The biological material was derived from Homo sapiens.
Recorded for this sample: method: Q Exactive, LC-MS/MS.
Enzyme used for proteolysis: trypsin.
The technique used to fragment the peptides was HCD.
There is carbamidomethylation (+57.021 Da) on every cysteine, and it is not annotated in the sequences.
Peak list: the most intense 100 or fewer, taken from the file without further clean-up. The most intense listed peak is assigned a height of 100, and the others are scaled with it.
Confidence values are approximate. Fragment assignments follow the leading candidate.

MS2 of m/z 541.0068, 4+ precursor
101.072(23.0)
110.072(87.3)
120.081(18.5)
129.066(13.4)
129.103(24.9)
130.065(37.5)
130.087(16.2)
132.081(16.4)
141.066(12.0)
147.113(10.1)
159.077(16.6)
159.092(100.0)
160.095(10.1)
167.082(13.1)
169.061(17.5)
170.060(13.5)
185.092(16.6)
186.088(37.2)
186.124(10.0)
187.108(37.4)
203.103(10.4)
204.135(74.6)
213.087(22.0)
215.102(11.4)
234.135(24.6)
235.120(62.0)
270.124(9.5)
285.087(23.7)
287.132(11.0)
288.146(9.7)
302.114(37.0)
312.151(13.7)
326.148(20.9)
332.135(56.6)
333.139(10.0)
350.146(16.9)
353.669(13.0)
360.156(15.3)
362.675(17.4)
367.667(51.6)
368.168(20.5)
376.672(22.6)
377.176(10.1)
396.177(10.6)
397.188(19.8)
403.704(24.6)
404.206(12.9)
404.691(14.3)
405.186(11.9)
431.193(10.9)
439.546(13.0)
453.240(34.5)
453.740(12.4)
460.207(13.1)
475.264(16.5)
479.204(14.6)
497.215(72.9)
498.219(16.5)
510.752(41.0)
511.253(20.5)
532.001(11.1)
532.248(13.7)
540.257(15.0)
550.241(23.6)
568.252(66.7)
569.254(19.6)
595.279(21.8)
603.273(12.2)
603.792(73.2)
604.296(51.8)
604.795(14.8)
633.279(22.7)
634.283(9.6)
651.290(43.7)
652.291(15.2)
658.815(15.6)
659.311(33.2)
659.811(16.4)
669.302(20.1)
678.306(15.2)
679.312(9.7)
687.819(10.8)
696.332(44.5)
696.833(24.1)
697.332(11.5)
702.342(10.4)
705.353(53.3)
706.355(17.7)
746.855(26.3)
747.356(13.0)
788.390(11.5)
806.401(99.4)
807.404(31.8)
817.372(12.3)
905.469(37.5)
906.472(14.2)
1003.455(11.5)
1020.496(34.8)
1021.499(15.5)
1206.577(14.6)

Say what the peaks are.
147.113 y1 | 204.135 y2 | 475.264 y4 | 159.092 y4^3 | 705.353 y6 | 806.401 y7 | 403.704 y7^2 | 905.469 y8 | 453.240 y8^2 | 1020.496 y9 | 510.752 y9^2 | 1206.577 y10 | 603.792 y10^2 | 696.332 y12^2 | 746.855 y13^2 | 235.120 b2 | 350.146 b3 | 497.215 b4 | 568.252 b5 | 669.302 b6 | 678.306 b12^2 | 129.103 y1-H2O | 130.087 y1-NH3 | 186.124 y2-H2O | 187.108 y2-NH3 | 788.390 y7-H2O | 595.279 y10-NH3^2 | 658.815 y11-H2O^2 | 659.311 y11-NH3^2 | 687.819 y12-NH3^2 | 332.135 b3-H2O | 479.204 b4-H2O | 550.241 b5-H2O | 651.290 b6-H2O | 326.148 b6-H2O^2 | 376.672 b7-H2O^2 | 405.186 b8-H2O^2 | 540.257 a5 | 141.066 int. TG-H2O | 159.077 int. TG | 185.092 int. PD-CO | 186.088 int. GQ | 203.103 int. TT | 213.087 int. PD | 215.102 int. DV | 302.114 int. WD | 360.156 int. PDF | 431.193 int. PDFA | 101.072 immonium Q | 110.072 immonium H | 120.081 immonium F | 333.139 b3-H2O M+1 | 377.176 b7-H2O^2 M+1 | 404.206 y7^2 M+1 | 453.740 y8^2 M+1 | 498.219 b4 M+1 | 511.253 y9^2 M+1 | 569.254 b5 M+1 | 604.296 y10^2 M+1 | 604.795 y10^2 M+2 | 652.291 b6-H2O M+1 | 659.811 y11-NH3^2 M+1 | 696.833 y12^2 M+1 | 697.332 y12^2 M+2 | 706.355 y6 M+1 | 747.356 y13^2 M+1 | 807.404 y7 M+1 | 906.472 y8 M+1 | 1021.499 y9 M+1

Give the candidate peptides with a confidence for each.
HPDFATTGQWDVTTERDGK (firm, 99%)

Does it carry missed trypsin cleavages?
Missed sites: 1, after R16.

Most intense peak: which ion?
The signal at m/z 159.092 is annotated y4^3: the last 4 residues (RDGK), charge 3+.